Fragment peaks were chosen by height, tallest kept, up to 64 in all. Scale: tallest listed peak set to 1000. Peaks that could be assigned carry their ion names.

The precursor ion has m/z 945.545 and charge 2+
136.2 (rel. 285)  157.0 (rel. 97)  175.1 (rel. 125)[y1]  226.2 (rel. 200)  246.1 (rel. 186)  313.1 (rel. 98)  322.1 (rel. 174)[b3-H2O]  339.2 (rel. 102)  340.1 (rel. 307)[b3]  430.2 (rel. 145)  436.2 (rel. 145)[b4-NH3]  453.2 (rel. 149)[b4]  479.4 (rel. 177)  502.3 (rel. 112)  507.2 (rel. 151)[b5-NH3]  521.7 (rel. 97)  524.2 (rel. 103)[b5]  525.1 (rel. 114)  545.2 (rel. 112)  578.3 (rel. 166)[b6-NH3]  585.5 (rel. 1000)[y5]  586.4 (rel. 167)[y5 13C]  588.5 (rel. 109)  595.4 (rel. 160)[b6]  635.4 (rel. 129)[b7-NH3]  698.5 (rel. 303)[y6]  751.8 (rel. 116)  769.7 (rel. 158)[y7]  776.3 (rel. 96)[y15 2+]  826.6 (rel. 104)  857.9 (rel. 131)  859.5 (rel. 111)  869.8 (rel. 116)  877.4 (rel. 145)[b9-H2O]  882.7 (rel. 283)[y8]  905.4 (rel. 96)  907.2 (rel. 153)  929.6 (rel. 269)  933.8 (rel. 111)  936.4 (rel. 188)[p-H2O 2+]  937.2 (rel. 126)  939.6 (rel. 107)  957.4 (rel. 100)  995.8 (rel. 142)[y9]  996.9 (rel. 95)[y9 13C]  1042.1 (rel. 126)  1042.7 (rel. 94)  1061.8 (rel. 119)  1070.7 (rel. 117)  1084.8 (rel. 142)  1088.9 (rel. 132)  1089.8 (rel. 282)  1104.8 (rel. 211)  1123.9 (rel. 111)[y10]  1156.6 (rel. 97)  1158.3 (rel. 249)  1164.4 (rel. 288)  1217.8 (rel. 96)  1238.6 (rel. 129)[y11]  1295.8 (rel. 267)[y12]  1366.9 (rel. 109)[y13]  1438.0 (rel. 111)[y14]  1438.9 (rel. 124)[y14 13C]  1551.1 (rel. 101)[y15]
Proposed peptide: NPQLAAGDQILAIPTLVR (almost certain, 99%)
PTMs: none | Molecular formula: C84H144N24O25 | Share of listed intensity explained: 49% | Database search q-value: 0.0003 | Neutral mass: 1889.075 Da | Residues the ladder does not order: N1-Q3, P14-V17

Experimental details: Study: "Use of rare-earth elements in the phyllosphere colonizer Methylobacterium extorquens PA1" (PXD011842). Source species: Methylorubrum extorquens PA1. Conditions of this sample: strain: PA1; material: bacterial cells. The peptides result from digestion with trypsin. Instrument = Orbitrap Fusion; fragmentation = HCD. Fragment m/z values are accurate only to about 0.5.